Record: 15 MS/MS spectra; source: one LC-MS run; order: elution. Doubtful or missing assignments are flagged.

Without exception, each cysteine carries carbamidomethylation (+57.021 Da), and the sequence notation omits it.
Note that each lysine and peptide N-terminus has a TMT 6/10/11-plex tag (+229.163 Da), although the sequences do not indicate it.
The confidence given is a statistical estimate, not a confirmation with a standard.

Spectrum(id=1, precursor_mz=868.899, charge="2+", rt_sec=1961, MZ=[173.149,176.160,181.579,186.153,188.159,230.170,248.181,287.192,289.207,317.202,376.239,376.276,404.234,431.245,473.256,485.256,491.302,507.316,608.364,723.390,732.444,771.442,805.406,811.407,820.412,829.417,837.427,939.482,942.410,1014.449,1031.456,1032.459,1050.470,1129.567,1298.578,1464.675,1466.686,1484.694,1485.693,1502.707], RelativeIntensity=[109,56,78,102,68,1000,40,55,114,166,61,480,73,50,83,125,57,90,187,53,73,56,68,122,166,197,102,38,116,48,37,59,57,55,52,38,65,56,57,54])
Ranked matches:
1. SSS[Phospho]NNSQDTMK (fair, 80%)
2. SSSNNS[Phospho]QDTMK (speculative, 15%)
Interpreted peaks for the first candidate: 230.170 is cleaved tag; 289.207 is a1; 317.202 is b1; 376.239 is a2; 376.276 is y1; 404.234 is b2; 473.256 is b3-H3PO4; 507.316 is y2; 608.364 is y3; 723.390 is y4; 1031.456 is b8-H3PO4

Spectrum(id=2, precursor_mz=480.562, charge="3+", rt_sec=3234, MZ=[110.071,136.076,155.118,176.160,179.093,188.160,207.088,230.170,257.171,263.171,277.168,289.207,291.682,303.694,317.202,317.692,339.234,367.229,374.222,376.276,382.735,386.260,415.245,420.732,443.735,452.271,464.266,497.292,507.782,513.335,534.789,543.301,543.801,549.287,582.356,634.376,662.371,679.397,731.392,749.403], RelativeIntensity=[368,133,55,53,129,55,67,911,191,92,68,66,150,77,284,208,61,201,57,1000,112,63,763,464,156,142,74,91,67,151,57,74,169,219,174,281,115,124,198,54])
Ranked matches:
1. SYS[Phospho]LS[Phospho]HK (good, 90%)
Interpreted peaks: 110.071 is imm(H); 136.076 is imm(Y); 230.170 is cleaved tag; 257.171 is y2++; 289.207 is a1; 291.682 is y3-H3PO4++; 317.202 is b1; 376.276 is y1; 452.271 is a2; 513.335 is y2; 549.287 is b3-H3PO4; 582.356 is y3-H3PO4; 662.371 is b4-H3PO4

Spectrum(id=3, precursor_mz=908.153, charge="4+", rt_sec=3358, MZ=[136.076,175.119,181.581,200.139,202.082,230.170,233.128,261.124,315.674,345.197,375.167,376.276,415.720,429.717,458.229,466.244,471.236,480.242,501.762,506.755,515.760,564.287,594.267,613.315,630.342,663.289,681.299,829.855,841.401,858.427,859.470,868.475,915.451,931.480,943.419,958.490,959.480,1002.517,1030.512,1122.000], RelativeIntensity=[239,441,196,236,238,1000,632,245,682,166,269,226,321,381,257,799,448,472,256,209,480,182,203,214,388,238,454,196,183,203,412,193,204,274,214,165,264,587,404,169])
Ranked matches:
1. REDNNTAPYNS[Phospho]GVNLSSSSNFRNDSSSNMR (speculative, 25%)
2. REDNNTAPYNSGVNLS[Phospho]SSSNFRNDSSSNMR (speculative, 15%)
3. REDNNTAPYNSGVNLSS[Phospho]SSNFRNDSSSNMR (speculative, 15%)
4. REDNNTAPYNSGVNLSSS[Phospho]SNFRNDSSSNMR (speculative, 15%)
5. none of these (speculative, 30%)
Interpreted peaks for the first candidate: 136.076 is imm(Y); 175.119 is y1; 202.082 is internal SN; 230.170 is cleaved tag; 233.128 is internal PY-CO; 261.124 is internal PY; 315.674 is b3++; 375.167 is internal PYN; 429.717 is b5++; 471.236 is b6-H2O++; 480.242 is b6++; 506.755 is b7-H2O++; 515.760 is b7++; 564.287 is b8++; 594.267 is y5; 613.315 is b3-NH3; 630.342 is b3; 663.289 is y6-H2O; 681.299 is y6; 841.401 is b5-NH3; 858.427 is b5; 931.480 is a6; 959.480 is b6; 1002.517 is a7; 1030.512 is b7

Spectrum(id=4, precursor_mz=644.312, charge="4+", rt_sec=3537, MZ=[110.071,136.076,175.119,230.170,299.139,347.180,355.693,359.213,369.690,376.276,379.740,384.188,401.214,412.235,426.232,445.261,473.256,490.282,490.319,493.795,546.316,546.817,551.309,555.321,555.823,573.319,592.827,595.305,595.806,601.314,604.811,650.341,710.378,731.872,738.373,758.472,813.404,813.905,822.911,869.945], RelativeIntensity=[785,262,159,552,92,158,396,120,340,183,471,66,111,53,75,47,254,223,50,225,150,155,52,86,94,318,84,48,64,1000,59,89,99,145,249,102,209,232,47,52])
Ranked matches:
1. ENQHIYYDT[Phospho]DLDKPER (firm, 99%)
Interpreted peaks: 110.071 is imm(H); 136.076 is imm(Y); 175.119 is y1; 230.170 is cleaved tag; 359.213 is b1; 369.690 is b4++; 379.740 is y4++; 384.188 is y3-NH3; 401.214 is y3; 426.232 is b5++; 445.261 is a2; 473.256 is b2; 493.795 is y6++; 551.309 is y7++; 573.319 is a3; 592.827 is y8-H3PO4++; 601.314 is b3; 650.341 is y9-H3PO4++; 710.378 is a4; 731.872 is y10-H3PO4++; 738.373 is b4; 758.472 is y4; 813.404 is y11-H3PO4++; 813.905 is y11-H3PO4++ isotope; 869.945 is y12-H3PO4++

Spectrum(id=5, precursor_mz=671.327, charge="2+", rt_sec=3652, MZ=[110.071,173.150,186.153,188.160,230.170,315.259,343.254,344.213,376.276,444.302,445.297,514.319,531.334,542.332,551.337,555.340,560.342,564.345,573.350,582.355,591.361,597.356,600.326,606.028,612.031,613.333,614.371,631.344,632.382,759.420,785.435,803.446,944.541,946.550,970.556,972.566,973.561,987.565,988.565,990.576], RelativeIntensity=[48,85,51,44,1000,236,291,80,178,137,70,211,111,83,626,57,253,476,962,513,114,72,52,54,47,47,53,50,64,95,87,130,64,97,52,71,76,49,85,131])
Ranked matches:
1. ITSTS[Phospho]S[Phospho]K (good, 85%)
2. ITST[Phospho]SS[Phospho]K (speculative, 10%)
Interpreted peaks for the first candidate: 230.170 is cleaved tag; 315.259 is a1; 343.254 is b1; 376.276 is y1; 444.302 is b2; 445.297 is y2-H3PO4; 531.334 is b3; 614.371 is b4-H2O; 632.382 is b4

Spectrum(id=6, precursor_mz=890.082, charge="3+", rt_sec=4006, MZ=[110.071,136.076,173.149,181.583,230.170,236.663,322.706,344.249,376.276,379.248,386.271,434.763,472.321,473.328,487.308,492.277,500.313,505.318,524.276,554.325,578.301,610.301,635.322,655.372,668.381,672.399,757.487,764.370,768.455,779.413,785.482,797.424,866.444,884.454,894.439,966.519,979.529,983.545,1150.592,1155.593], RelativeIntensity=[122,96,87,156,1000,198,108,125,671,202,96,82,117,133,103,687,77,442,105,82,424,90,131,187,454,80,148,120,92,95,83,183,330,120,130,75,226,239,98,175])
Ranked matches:
1. RNATLM[Oxidation]DGDNSGNLS[Phospho]EYEK (good, 90%)
2. RNATLM[Oxidation]DGDNS[Phospho]GNLSEYEK (speculative, 5%)
Interpreted peaks for the first candidate: 136.076 is imm(Y); 230.170 is cleaved tag; 376.276 is y1; 386.271 is b1; 472.321 is a2; 487.308 is y2-H2O; 500.313 is b2; 505.318 is y2; 524.276 is b7++; 554.325 is b3-NH3; 610.301 is b9++; 655.372 is b4-NH3; 668.381 is y3; 672.399 is b4; 757.487 is a5; 768.455 is b5-NH3; 779.413 is y4-H2O; 785.482 is b5; 797.424 is y4; 866.444 is y5-H3PO4; 979.529 is y6-H3PO4; 983.545 is b7-CH4SO; 1150.592 is y8-H3PO4; 1155.593 is b9-CH4SO

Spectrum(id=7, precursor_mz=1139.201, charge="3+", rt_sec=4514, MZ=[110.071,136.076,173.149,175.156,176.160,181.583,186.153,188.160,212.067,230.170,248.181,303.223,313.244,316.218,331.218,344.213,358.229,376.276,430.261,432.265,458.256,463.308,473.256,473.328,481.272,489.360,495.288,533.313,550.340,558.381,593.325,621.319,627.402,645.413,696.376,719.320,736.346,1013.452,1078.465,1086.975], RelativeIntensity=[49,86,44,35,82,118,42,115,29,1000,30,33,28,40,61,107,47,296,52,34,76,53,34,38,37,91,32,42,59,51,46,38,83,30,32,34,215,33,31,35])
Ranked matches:
1. NNYDYNNNKNDDDDSINVSSS[Phospho]LK (fair, 70%)
2. NNYDYNNNKNDDDDSINVSS[Phospho]SLK (speculative, 15%)
3. NNYDYNNNKNDDDDSINVS[Phospho]SSLK (speculative, 5%)
Interpreted peaks for the first candidate: 136.076 is imm(Y); 230.170 is cleaved tag; 316.218 is a1; 344.213 is b1; 376.276 is y1; 430.261 is a2; 458.256 is b2; 489.360 is y2; 558.381 is y3-H3PO4; 593.325 is a3; 621.319 is b3; 645.413 is y4-H3PO4; 719.320 is b4-NH3; 736.346 is b4; 1013.452 is b6; 1078.465 is b14-NH3++; 1086.975 is b14++

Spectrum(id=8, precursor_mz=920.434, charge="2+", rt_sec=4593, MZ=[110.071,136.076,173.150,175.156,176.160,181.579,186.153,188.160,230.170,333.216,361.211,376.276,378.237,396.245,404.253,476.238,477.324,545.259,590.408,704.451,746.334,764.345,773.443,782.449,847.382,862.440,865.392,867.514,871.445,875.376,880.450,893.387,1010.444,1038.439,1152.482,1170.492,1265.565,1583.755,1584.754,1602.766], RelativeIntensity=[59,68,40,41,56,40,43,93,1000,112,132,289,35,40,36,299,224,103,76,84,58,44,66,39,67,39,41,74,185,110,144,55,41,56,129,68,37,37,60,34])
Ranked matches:
1. MDS[Phospho]SNEYNITK (good, 85%)
2. MDSS[Phospho]NEYNITK (speculative, 10%)
Interpreted peaks for the first candidate: 136.076 is imm(Y); 230.170 is cleaved tag; 333.216 is a1; 361.211 is b1; 376.276 is y1; 476.238 is b2; 477.324 is y2; 545.259 is b3-H3PO4; 590.408 is y3; 704.451 is y4; 746.334 is b5-H3PO4; 867.514 is y5; 871.445 is prec-H3PO4++; 875.376 is b6-H3PO4; 1038.439 is b7-H3PO4; 1152.482 is b8-H3PO4; 1265.565 is b9-H3PO4

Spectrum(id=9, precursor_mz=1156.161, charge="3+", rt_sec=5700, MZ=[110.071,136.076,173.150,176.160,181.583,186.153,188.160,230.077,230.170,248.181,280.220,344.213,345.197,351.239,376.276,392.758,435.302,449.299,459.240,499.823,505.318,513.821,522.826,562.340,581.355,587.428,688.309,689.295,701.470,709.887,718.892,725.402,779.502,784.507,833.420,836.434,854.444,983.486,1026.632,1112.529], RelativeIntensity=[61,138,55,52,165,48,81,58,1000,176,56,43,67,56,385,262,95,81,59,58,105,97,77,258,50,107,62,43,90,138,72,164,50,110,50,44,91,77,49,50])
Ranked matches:
1. KNT[Phospho]LEYNDMDM[Oxidation]DS[Phospho]YEEEYGEK (tentative, 60%)
2. KNT[Phospho]LEYNDMDM[Oxidation]DSY[Phospho]EEEYGEK (speculative, 35%)
Interpreted peaks for the first candidate: 136.076 is imm(Y); 230.077 is internal ND; 230.170 is cleaved tag; 351.239 is b2++; 376.276 is y1; 392.758 is b3-H3PO4++; 449.299 is b4-H3PO4++; 505.318 is y2; 513.821 is b5-H3PO4++; 562.340 is y3; 587.428 is b1; 701.470 is b2; 709.887 is b8-H3PO4++; 725.402 is y4; 784.507 is b3-H3PO4; 836.434 is y5-H2O; 854.444 is y5; 983.486 is y6; 1026.632 is b5-H3PO4; 1112.529 is y7

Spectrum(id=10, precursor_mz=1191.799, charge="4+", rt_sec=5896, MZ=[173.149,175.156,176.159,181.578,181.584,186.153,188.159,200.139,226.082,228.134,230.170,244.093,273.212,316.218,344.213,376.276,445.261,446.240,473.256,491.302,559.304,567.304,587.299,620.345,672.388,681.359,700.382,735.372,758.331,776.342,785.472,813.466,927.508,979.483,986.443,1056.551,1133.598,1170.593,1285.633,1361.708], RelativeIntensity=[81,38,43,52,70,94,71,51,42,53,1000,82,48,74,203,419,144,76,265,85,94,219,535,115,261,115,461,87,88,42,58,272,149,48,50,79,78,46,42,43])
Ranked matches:
1. NENLLNENNMDNINM[Oxidation]QEKS[Phospho]ETEEDLDLERDEDK (speculative, 35%)
2. NENLLNENNM[Oxidation]DNINMQEKS[Phospho]ETEEDLDLERDEDK (speculative, 35%)
3. NENLLNENNMDNINM[Oxidation]QEKSET[Phospho]EEDLDLERDEDK (speculative, 20%)
Interpreted peaks for the first candidate: 200.139 is internal NL-CO; 226.082 is internal EN-H2O; 228.134 is internal NL; 230.170 is cleaved tag; 244.093 is internal EN; 316.218 is a1; 344.213 is b1; 376.276 is y1; 445.261 is a2; 446.240 is y5++; 473.256 is b2; 491.302 is y2; 559.304 is a3; 567.304 is y7++; 587.299 is b3; 620.345 is y3; 672.388 is a4; 681.359 is y9++; 700.382 is b4; 735.372 is y4; 785.472 is a5; 813.466 is b5; 927.508 is b6; 1056.551 is b7; 1133.598 is y7; 1170.593 is b8; 1361.708 is y9

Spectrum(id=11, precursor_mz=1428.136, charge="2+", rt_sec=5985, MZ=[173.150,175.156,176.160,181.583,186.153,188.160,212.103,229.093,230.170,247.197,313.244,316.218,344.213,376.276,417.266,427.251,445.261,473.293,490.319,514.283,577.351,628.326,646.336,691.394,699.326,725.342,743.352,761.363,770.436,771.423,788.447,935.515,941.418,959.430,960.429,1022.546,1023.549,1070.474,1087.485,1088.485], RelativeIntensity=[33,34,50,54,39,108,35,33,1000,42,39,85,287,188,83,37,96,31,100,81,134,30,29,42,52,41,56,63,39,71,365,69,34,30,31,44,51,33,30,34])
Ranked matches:
1. NTSNDS[Phospho]EQINNNLS[Phospho]FPNSNK (good, 90%)
2. NTS[Phospho]NDSEQINNNLS[Phospho]FPNSNK (speculative, 5%)
Interpreted peaks for the first candidate: 212.103 is internal PN; 229.093 is internal NN; 230.170 is cleaved tag; 316.218 is a1; 344.213 is b1; 376.276 is y1; 417.266 is a2; 427.251 is b2-H2O; 445.261 is b2; 473.293 is y2-NH3; 490.319 is y2; 514.283 is b3-H2O; 577.351 is y3; 628.326 is b4-H2O; 646.336 is b4; 691.394 is y4; 743.352 is b5-H2O; 761.363 is b5; 770.436 is y5-H2O; 771.423 is y5-NH3; 788.447 is y5; 935.515 is y6; 959.430 is b7-H3PO4; 960.429 is b7-H3PO4 isotope; 1087.485 is b8-H3PO4; 1088.485 is b8-H3PO4 isotope

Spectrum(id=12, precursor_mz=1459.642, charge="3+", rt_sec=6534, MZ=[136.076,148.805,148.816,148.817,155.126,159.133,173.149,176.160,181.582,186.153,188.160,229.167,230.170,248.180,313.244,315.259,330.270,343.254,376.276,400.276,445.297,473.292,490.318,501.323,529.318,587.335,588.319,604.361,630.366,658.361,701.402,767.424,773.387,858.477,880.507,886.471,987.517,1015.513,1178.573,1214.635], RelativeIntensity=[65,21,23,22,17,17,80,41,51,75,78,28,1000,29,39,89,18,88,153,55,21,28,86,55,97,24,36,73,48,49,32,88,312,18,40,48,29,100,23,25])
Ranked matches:
1. LGEEDLEYNSDNYDKDDYS[Phospho]DEDGNYLYNNK (speculative, 25%)
2. LGEEDLEYNS[Phospho]DNYDKDDYSDEDGNYLYNNK (speculative, 25%)
3. LGEEDLEYNSDNYDKDDY[Phospho]SDEDGNYLYNNK (speculative, 20%)
4. LGEEDLEYNSDNY[Phospho]DKDDYSDEDGNYLYNNK (speculative, 15%)
5. none of these (speculative, 15%)
Interpreted peaks for the first candidate: 136.076 is imm(Y); 230.170 is cleaved tag; 315.259 is a1; 343.254 is b1; 376.276 is y1; 400.276 is b2; 473.292 is y2-NH3; 490.318 is y2; 501.323 is a3; 529.318 is b3; 587.335 is y3-NH3; 588.319 is internal DKD; 604.361 is y3; 630.366 is a4; 658.361 is b4; 767.424 is y4; 773.387 is b5; 858.477 is a6; 880.507 is y5; 886.471 is b6; 987.517 is a7; 1015.513 is b7; 1178.573 is b8; 1214.635 is y8

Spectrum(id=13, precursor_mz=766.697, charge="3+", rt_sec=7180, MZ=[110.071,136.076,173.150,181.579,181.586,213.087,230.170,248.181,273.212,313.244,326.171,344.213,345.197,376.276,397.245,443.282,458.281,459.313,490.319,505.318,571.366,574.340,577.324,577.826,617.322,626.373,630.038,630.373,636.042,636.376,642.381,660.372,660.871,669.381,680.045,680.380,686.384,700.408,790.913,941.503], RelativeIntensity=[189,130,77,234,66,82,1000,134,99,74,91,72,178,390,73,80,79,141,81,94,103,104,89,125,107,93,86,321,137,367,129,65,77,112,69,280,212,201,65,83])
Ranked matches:
1. DIIEIRS[Phospho]DLT[Phospho]DDM[Oxidation]K (good, 90%)
Interpreted peaks: 230.170 is cleaved tag; 345.197 is b1; 376.276 is y1; 458.281 is b2; 459.313 is y2-CH4SO; 571.366 is b3; 574.340 is y3-CH4SO; 577.324 is b8-H3PO4++; 577.826 is b8-H3PO4++ isotope; 700.408 is b4

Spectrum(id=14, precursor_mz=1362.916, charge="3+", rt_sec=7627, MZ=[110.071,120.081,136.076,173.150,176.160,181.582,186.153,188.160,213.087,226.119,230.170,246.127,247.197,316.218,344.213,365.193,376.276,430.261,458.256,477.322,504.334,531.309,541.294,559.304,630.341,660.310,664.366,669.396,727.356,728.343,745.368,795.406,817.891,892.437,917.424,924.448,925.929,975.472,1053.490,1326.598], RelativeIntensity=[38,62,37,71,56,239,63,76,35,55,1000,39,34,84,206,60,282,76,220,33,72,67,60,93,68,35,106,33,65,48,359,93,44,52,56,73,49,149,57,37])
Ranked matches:
1. NNTADFT[Phospho]PQRYDTDQT[Phospho]INFECIEEMCQK (good, 95%)
2. NNTADFT[Phospho]PQRYDT[Phospho]DQTINFECIEEMCQK (speculative, 5%)
Interpreted peaks for the first candidate: 120.081 is imm(F); 136.076 is imm(Y); 226.119 is internal PQ; 230.170 is cleaved tag; 316.218 is a1; 344.213 is b1; 376.276 is y1; 430.261 is a2; 458.256 is b2; 504.334 is y2; 531.309 is a3; 541.294 is b3-H2O; 559.304 is b3; 630.341 is b4; 660.310 is internal PQRYD; 664.366 is y3; 727.356 is b5-H2O; 728.343 is b5-NH3; 745.368 is b5; 795.406 is y4; 817.891 is b12-H3PO4++; 892.437 is b6; 924.448 is y5; 925.929 is b14-H3PO4++; 975.472 is b7-H3PO4; 1053.490 is y6; 1326.598 is y8

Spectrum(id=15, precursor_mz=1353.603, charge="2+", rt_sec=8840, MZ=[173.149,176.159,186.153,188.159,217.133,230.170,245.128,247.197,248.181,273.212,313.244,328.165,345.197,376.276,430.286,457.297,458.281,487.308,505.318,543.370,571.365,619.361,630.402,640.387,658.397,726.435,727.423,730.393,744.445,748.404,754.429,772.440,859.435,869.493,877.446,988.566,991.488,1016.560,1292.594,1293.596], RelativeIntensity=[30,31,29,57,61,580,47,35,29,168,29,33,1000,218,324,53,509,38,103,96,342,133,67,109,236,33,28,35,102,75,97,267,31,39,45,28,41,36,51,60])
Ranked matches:
1. DILSNPFT[Phospho]TS[Phospho]SYNEENEK (speculative, 15%)
2. DILSNPFT[Phospho]TSS[Phospho]YNEENEK (speculative, 15%)
3. DILSNPFTTS[Phospho]S[Phospho]YNEENEK (speculative, 15%)
4. DILSNPFTT[Phospho]S[Phospho]SYNEENEK (speculative, 10%)
5. none of these (tentative, 45%)
Interpreted peaks for the first candidate: 217.133 is internal PF-CO; 230.170 is cleaved tag; 245.128 is internal PF; 345.197 is b1; 376.276 is y1; 430.286 is a2; 458.281 is b2; 487.308 is y2-H2O; 505.318 is y2; 543.370 is a3; 571.365 is b3; 619.361 is y3; 630.402 is a4; 640.387 is b4-H2O; 658.397 is b4; 730.393 is y4-H2O; 744.445 is a5; 748.404 is y4; 754.429 is b5-H2O; 772.440 is b5; 859.435 is y5-H2O; 869.493 is b6; 877.446 is y5; 988.566 is a7; 991.488 is y6; 1016.560 is b7

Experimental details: The biological source of the sample is Plasmodium falciparum 3D7. Sample details: strain: 3D7 DiCre PP7-HA:loxP; material: schizonts (saponin-lysed parasite pellet); medium: RPMI 1640 with Albumax II in human erythrocytes; extract: SMOAC phosphopeptide enrichment, basic reversed-phase fractionation; tmt channels: vehicle (DMSO) vs rapamycin-induced PP7 disruption, 5 each; fraction: fraction 4. Cleaved with trypsin. Fragment spectra were generated by HCD and measured on Orbitrap Eclipse.